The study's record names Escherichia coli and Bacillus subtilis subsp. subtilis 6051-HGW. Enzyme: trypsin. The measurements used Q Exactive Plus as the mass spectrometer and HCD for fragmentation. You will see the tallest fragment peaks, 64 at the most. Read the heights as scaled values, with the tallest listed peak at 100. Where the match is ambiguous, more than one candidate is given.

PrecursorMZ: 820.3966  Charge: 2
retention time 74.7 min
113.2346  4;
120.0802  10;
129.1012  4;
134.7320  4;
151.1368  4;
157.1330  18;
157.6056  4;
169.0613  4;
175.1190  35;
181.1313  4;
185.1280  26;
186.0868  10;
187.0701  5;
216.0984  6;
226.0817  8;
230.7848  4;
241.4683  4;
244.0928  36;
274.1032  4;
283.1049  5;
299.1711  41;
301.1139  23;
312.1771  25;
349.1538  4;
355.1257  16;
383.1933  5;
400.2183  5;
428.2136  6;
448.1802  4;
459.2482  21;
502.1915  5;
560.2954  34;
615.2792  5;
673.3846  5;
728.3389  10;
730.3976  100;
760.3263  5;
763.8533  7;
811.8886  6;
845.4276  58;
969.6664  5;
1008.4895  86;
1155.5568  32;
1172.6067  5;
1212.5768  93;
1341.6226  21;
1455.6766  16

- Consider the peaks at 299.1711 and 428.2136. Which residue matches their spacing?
  The interval measures 129.0425 and matches glutamate (E), residue mass 129.0426.

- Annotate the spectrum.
  - 175.1190: y_1 +R
- 312.1771: y_2 +H
- 459.2482: y_3 +F
- 560.2954: y_4 +T
- 673.3846: y_5 +L
- 730.3976: y_6 +G
- 845.4276: y_7 +D
- 1008.4895: y_8 +Y
- 1155.5568: y_9 +F
- 1212.5768: y_10 +G
- 1341.6226: y_11 +E
- 1455.6766: y_12 +N
- 728.3389: y_12²⁺
- 763.8533: y_13²⁺ +A
- 185.1280: b_2 +LA
- 299.1711: b_3 +N
- 428.2136: b_4 +E
- 615.2792: b_6-NH3
- 157.1330: a_2
- 400.2183: a_4
- 811.8886: prec-NH3²⁺
- 169.0613: int EG-H2O
- 186.0868: int AN
- 187.0701: int EG
- 216.0984: int NE-CO
- 226.0817: int NE-H2O
- 244.0928: int NE
- 283.1049: int NEG-H2O
- 301.1139: int NEG
- 448.1802: int NEGF
- 120.0802: Imm-F

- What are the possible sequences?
  LANEGFYDGLTFHR (99%)

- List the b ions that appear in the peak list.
  b2, b3 and b4.